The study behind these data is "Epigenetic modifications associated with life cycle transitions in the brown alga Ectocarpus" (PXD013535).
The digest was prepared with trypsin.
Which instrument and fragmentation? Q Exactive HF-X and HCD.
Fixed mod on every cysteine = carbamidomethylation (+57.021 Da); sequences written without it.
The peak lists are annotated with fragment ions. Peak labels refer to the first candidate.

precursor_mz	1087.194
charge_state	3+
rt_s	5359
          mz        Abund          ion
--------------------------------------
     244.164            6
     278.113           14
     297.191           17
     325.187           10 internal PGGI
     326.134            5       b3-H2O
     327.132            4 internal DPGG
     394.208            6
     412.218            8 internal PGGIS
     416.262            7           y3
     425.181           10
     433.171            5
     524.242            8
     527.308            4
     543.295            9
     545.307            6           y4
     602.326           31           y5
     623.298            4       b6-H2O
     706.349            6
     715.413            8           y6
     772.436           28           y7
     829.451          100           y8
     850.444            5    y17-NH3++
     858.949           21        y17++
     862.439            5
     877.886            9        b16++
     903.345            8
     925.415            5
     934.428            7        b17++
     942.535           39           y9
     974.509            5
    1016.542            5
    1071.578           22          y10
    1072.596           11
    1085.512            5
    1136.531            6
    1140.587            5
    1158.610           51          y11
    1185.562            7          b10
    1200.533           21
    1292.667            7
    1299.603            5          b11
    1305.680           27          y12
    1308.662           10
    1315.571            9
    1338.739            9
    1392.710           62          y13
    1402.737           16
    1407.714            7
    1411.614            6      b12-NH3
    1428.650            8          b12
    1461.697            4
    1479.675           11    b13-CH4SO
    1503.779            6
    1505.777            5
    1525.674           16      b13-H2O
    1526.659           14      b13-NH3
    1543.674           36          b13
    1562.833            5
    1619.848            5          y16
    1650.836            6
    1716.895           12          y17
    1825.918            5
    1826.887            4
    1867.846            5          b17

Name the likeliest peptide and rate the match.
EVDPTVFHM[Oxidation]LNEDPGGISFSEIGGLGEQIR
Certainty: high

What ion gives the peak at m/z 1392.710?
The signal at m/z 1392.710 is annotated y13: the last 13 residues (SFSEIGGLGEQIR), charge 1+.